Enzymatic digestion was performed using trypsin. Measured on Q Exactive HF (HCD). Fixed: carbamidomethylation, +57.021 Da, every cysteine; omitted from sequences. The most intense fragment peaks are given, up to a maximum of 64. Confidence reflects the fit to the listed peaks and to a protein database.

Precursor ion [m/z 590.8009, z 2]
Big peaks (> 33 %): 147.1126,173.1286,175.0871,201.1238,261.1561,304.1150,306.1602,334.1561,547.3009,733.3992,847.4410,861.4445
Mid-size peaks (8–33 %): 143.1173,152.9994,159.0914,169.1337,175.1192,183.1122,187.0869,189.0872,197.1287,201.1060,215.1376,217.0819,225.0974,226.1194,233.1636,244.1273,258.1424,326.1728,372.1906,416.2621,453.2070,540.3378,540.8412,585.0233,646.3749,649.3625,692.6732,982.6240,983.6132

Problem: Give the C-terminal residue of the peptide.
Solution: The residue is arginine (R).

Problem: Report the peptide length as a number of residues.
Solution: Residue count: 9.

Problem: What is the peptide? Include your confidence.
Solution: FWNSVMIQR
How sure: almost certain

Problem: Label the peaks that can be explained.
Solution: 847.4410: y7, 306.1602: a2, 334.1561: b2, 547.3009: y4, 733.3992: y6, 175.1192: y1, 159.0914: imm W, 646.3749: y5, 416.2621: y3